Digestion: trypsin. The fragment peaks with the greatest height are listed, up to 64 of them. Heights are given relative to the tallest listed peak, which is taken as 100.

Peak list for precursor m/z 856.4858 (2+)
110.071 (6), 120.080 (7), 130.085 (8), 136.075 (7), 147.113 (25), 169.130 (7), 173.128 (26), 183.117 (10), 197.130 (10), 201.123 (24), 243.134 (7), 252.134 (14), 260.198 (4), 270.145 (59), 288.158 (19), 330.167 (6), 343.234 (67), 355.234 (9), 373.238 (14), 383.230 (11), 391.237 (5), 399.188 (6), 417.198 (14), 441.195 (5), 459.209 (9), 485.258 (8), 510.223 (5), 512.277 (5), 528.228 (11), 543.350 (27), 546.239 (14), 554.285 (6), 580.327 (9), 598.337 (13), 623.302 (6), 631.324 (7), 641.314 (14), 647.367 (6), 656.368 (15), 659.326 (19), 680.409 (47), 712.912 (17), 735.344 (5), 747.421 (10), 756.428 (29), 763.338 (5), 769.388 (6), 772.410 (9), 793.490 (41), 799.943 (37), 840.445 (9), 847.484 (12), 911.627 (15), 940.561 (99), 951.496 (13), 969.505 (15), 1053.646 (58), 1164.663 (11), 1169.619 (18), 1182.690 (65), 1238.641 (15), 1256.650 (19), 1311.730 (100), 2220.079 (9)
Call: ISSIEEIFLHSLPVK (confidence 99%)
Formula: C80H130N18O23
Theoretical neutral mass: 1710.9556 Da
Error: +0.8 ppm
Intensity explained: 80%
Bonds covered: 13 of 14
Neutral mass: 1710.957 Da
Residues whose order the peaks leave open: P13-V14
Explained peaks:
  1311.730 y11
  940.561 y8
  343.234 y3
  1182.690 y10
  270.145 b3-H2O
  1053.646 y9
  680.409 y6
  793.490 y7
  799.943 y14++
  756.428 y13++
  543.350 y5
  173.128 a2
  147.113 y1
  201.123 b2
  659.326 b6
  1256.650 b11
  288.158 b3
  1169.619 b10
  712.912 y12++
  656.368 y11++
  1238.641 b11-H2O
  417.198 internal SSIE
  641.314 b6-H2O
  847.484 precursor-H2O++
  383.230 b4-H2O
  747.421 y13-H2O++
  197.130 internal PV
  459.209 internal SIEE
  772.410 b7
  130.085 y1-NH3
  485.258 internal IEEI
  243.134 internal IE
  120.080 imm F
  647.367 y11-H2O++
  110.071 imm H
  330.167 internal SIE
  512.277 b5-H2O